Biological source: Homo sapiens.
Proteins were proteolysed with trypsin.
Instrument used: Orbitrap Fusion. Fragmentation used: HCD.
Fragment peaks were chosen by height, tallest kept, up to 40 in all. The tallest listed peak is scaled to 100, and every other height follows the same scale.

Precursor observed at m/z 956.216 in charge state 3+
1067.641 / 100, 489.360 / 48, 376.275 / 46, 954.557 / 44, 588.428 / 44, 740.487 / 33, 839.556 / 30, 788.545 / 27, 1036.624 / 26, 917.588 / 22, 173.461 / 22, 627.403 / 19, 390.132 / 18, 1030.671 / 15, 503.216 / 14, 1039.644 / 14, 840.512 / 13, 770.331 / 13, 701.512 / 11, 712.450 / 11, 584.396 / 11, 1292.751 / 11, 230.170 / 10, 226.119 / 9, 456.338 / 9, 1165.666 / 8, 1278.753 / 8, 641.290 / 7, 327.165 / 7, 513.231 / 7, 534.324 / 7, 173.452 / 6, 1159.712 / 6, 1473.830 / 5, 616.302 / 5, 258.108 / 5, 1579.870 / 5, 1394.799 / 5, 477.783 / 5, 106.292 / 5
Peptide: [TMT6plex]-LLQQQNLPQTGEQELESLVLK[TMT6plex]
Conf.: confident, 99%
Other contenders: none found
Molecular formula: C121[13C]8H218N30[15N]2O40
Intensity explained: 68%
Cleavages seen: 17 of 20
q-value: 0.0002
Source protein: Phosphatidylinositol 3,4,5-trisphosphate 5-phosphatase 2 (INPPL1, O15357)
Precursor neutral mass: 2865.626 Da
Order not shown by the fragments: L1-L2, P8-Q9, G11-E12
Peak labels:
y1 +K[TMT6plex]	376.275
y2 +L	489.360
y3 +V	588.428
y4 +L	701.512
y5 +S	788.545
y6 +E	917.588
y7 +L	1030.671
y8 +E	1159.712
y11 +GEQ	1473.830
b2 +[TMT6plex]-LL	456.338
b3 +Q	584.396
b4 +Q	712.450
b5 +Q	840.512
b6 +N	954.557
b7 +L	1067.641
b9 +PQ	1292.751
b12 +TGE	1579.870
a7	1039.644
internal PQ	226.119
internal EQ	258.108
internal PQT	327.165
internal PQTGE	513.231
internal PQTGEQ	641.290
intact tag	230.170